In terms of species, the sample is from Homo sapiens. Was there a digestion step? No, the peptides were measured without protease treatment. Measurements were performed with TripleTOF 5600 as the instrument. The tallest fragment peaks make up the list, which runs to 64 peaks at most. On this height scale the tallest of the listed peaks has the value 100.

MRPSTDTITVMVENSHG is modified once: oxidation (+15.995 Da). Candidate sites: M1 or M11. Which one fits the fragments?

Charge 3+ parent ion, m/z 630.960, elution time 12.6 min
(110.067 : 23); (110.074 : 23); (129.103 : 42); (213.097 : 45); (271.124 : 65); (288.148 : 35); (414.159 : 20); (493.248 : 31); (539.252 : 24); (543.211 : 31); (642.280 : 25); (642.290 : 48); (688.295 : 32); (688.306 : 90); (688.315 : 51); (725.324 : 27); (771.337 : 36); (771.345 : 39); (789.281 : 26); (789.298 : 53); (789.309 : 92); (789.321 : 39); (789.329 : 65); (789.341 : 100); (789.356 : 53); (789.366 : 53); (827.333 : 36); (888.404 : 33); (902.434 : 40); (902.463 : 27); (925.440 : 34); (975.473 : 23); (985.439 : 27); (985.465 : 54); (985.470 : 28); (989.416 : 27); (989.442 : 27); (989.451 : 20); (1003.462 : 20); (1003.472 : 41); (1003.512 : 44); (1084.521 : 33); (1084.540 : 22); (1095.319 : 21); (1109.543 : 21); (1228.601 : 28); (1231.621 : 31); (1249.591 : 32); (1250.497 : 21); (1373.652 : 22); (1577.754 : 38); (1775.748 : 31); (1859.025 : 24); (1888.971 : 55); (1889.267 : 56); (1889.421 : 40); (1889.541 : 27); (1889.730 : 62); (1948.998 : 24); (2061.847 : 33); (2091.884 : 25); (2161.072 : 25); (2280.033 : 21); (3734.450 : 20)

The ions b(6) at 688.306, b(7) at 789.356 and b(9) at 1003.472 fit M11 and not M1. The modification is assigned to M11: MRPSTDTITVM(ox)VENSHG.

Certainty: firm
Annotated peaks:
213.097,y(2)
543.211,y(5)
642.280,y(6)
789.321,y(7)
888.404,y(8)
989.442,y(9)
288.148,b(2)
688.306,b(6)
789.356,b(7)
902.434,b(8)
1003.472,b(9)
1249.591,b(11)
725.324,y(7)-CH4SO
925.440,y(9)-CH4SO
1084.521,y(10)-H2O
271.124,b(2)-NH3
771.345,b(7)-H2O
985.470,b(9)-H2O
493.248,b(9)-H2O²⁺
1084.540,b(10)-H2O
110.074,imm H